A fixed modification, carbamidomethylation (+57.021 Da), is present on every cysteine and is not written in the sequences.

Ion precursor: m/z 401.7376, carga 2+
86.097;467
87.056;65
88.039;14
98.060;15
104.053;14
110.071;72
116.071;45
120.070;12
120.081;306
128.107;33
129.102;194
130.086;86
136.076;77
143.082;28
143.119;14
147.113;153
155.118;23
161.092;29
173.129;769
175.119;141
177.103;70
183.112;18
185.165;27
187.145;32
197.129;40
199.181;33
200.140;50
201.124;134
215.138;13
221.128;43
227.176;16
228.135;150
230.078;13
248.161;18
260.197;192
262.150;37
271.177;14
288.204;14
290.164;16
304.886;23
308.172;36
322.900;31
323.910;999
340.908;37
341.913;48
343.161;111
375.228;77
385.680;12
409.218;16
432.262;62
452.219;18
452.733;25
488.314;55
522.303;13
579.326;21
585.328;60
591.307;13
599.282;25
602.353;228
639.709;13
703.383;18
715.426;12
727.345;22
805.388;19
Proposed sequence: SLNLDIK 50%; SINIDIK 50%
Explained peaks (best match): 86.097: immonium L/I; 87.056: immonium N; 88.039: immonium D; 129.102: y1-H2O+; 130.086: y1-NH3+; 147.113: y1+; 173.129: a2+; 183.112: b2-H2O+; 200.140: int LN-CO; 201.124: b2+; 228.135: int LN; 260.197: y2+; 343.161: int NLD; 375.228: y3+; 488.314: y4+; 585.328: y5-NH3+; 602.353: y5+

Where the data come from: Sample details: organism: Plasmodium falciparum; strain: NF54; extract: streptavidin pull-down of biotinylated proteins; method: nanoLC-MS/MS Orbitrap Exploris 480 DDA positive mode. The protein sample was treated with trypsin for digestion. Acquired with HCD fragmentation.